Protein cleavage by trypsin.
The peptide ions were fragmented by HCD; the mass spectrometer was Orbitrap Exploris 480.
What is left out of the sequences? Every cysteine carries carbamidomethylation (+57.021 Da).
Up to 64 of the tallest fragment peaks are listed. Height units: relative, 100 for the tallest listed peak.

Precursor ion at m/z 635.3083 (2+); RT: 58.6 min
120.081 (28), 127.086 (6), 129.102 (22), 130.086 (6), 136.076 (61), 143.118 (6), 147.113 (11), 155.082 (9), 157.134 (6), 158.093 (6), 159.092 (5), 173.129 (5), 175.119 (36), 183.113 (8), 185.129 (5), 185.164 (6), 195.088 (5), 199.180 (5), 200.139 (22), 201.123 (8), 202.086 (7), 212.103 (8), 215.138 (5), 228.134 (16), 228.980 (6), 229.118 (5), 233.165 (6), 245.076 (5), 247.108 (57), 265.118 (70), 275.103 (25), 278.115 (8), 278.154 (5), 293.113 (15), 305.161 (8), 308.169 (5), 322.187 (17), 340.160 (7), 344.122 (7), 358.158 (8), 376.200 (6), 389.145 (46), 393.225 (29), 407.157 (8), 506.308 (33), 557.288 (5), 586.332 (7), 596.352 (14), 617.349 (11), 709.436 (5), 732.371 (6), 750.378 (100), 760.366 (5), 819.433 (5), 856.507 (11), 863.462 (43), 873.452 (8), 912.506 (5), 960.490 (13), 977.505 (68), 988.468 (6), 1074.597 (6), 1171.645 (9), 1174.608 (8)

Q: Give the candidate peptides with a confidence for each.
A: EYNLDELAFR (secure)

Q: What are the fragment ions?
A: 175.12: y1 | 322.19: y2 | 393.23: y3 | 506.31: y4 | 750.38: y6 | 863.46: y7 | 977.51: y8 | 293.11: b2 | 407.16: b3 | 158.09: y1-NH3 | 305.16: y2-NH3 | 376.20: y3-NH3 | 732.37: y6-H2O | 275.10: b2-H2O | 389.15: b3-H2O | 265.12: a2 | 157.13: internal-LA-CO | 185.13: internal-LA | 200.14: internal-NL-CO | 201.12: internal-LD-CO | 228.13: internal-NL | 229.12: internal-LD | 245.08: internal-DE | 278.12: internal-YN | 358.16: internal-LDE | 120.08: imm(F) | 136.08: imm(Y)

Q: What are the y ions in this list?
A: y1, y2, y3, y4, y6, y7 and y8.

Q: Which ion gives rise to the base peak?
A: m/z 750.378 is labelled y6, which refers to the last 6 residues (DELAFR), charge 1+.